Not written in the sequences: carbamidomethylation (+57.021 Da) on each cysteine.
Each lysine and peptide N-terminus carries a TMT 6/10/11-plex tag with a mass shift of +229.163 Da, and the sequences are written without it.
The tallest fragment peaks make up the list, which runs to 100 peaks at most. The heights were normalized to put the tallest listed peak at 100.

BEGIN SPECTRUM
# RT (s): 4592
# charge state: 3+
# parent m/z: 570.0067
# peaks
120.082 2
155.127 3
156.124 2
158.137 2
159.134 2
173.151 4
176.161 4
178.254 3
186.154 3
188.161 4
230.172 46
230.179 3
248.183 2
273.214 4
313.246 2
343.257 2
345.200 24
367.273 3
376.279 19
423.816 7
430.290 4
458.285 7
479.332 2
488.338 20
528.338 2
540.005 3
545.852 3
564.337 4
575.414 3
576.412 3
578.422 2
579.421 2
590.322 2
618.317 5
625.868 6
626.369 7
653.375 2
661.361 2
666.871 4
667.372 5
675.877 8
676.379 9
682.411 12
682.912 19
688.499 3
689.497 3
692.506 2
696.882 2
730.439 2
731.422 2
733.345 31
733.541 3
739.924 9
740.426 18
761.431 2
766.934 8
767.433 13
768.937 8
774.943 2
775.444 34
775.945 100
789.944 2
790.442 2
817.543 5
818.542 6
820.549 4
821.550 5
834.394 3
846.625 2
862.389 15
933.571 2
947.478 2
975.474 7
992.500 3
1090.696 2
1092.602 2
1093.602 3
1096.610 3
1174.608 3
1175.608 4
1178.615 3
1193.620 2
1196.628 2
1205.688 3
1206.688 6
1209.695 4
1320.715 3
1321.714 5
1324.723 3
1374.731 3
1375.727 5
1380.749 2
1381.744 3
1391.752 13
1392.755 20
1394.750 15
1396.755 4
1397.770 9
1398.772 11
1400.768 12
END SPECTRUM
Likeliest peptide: DLCDELKK (very strong)
Molecular formula: C66[13C]12H133N14[15N]3O22S
Bond coverage: 7 of 7
Taxon: Desulfitobacterium hafniense
Neutral mass: 1706.998 Da
Order not fixed by the main ion series: none
Annotation: 230.172 [whole tag], 345.200 [b1], 367.273 [y2^2+], 376.279 [y1], 423.816 [y3^2+], 430.290 [a2], 458.285 [b2], 479.332 [y4-H2O^2+], 488.338 [y4^2+], 545.852 [y5^2+], 564.337 [precursor-NH3^3+], 590.322 [a3], 618.317 [b3], 625.868 [y6^2+], 626.369 [y6^2+ 13C], 666.871 [b7^2+], 667.372 [b7^2+ 13C], 682.411 [y7^2+], 682.912 [y7^2+ 13C], 733.345 [b4], 733.541 [y2], 834.394 [a5], 846.625 [y3], 862.389 [b5], 947.478 [a6], 975.474 [b6], 1090.696 [y5]

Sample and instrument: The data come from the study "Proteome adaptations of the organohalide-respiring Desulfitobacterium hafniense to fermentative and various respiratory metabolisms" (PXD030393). Sample from Desulfitobacterium hafniense DCB-2. Peptides were produced with trypsin as the protease. Data were collected with HCD fragmentation on Orbitrap Fusion Lumos.